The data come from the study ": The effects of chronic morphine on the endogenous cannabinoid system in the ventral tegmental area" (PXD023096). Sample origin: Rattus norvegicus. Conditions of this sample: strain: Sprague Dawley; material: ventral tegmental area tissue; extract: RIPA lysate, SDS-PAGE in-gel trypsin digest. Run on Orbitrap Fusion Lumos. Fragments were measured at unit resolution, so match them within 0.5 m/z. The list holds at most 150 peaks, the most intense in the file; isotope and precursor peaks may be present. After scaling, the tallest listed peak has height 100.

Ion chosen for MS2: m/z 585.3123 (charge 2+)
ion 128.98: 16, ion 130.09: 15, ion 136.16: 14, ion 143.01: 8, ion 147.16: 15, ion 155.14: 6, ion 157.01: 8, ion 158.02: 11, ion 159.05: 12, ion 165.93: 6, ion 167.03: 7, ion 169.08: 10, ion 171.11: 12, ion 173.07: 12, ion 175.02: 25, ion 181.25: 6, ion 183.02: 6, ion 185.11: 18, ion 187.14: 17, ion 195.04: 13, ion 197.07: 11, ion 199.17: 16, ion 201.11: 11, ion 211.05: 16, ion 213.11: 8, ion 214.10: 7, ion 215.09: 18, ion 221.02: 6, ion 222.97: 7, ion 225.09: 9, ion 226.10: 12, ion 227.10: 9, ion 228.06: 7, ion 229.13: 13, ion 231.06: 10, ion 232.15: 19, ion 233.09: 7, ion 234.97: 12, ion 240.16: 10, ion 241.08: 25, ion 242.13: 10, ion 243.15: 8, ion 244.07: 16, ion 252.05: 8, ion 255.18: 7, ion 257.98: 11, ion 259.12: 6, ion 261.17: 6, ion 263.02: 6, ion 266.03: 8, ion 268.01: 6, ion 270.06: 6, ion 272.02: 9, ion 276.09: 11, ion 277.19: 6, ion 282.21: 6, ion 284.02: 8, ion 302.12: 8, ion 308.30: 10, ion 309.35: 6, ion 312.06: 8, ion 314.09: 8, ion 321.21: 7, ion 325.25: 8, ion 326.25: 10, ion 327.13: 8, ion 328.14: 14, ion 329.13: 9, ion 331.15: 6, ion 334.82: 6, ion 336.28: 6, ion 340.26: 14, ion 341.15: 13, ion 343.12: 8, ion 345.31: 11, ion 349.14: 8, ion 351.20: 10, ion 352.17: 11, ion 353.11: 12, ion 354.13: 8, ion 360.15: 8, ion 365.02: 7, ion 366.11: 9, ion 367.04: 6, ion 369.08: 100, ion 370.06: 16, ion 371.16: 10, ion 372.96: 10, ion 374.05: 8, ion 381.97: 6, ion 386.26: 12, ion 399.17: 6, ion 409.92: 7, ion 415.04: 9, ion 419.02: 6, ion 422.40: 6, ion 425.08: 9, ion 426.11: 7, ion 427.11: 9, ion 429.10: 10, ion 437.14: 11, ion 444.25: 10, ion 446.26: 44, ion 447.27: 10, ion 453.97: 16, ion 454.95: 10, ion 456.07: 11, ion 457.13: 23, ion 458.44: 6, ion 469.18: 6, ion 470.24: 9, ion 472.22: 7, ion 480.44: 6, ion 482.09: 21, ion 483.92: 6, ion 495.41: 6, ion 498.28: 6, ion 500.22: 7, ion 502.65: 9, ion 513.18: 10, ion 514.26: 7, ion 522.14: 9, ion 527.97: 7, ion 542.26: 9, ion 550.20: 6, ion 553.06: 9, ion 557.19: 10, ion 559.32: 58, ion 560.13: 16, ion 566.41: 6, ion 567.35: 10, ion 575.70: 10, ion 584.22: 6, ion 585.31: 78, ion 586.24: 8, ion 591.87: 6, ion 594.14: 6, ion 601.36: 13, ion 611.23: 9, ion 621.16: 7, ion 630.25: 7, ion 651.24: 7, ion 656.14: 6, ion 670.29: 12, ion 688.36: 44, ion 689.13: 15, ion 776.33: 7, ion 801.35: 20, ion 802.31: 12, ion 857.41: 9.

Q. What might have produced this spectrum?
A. [Gln->pyro-Glu]-QEQLELTLGR (0.99)

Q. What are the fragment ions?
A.
158.02: y1-NH3
175.02: y1
213.11: a2
215.09: y2-NH3
222.97: b2-H2O
232.15: y2
241.08: b2
328.14: y3-NH3
352.17: b3-NH3
369.08: b3
370.06: b3 13C
446.26: y4
447.27: y4 13C
482.09: b4
559.32: y5
560.13: y5 13C
611.23: b5
688.36: y6
801.35: y7
802.31: y7 13C

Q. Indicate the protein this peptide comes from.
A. Microtubule-actin cross-linking factor 1 (Macf1, D3ZHV2), residues 3158 to 3167.

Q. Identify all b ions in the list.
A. b2, b3, b4 and b5.

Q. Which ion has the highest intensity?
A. Peak at m/z 369.08, assigned b3: the first 3 residues (QEQ), charge 1+.